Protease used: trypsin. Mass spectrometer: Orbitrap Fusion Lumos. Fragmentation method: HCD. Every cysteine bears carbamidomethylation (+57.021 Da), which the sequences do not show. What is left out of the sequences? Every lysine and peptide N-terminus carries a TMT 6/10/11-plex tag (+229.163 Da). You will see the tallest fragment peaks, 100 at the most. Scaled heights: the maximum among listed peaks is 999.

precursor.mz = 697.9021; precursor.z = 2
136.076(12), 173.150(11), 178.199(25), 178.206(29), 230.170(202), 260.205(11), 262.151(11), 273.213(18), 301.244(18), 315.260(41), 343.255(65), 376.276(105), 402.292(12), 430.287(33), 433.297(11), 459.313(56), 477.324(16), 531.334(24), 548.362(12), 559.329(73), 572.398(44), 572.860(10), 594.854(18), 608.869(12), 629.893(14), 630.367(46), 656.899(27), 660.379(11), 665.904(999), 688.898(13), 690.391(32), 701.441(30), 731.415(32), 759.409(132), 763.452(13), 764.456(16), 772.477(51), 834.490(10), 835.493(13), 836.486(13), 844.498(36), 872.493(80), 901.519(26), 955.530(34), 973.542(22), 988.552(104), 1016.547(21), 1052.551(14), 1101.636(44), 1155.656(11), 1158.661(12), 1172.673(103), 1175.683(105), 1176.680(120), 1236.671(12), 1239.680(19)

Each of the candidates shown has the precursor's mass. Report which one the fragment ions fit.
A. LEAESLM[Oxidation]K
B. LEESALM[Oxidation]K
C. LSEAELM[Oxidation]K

C
Matched b and y ions stand at 5 for A, 5 for B and 8 for C.

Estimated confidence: confident, 99%
Peaks accounted for: y1 = 376.276, y7 = 1052.551, b1 = 343.255, b2 = 430.287, b3 = 559.329, b4 = 630.367, b5 = 759.409, b6 = 872.493, y2-CH4SO = 459.313, y3-CH4SO = 572.398, y4-CH4SO = 701.441, y5-CH4SO = 772.477, y6-CH4SO = 901.519, y7-CH4SO = 988.552, b7-CH4SO = 955.530, a1 = 315.260, a2 = 402.292, a3 = 531.334, a5 = 731.415, a6 = 844.498, precursor-CH4SO++ = 665.904, precursor-H2O++ = 688.898, cleaved tag = 230.170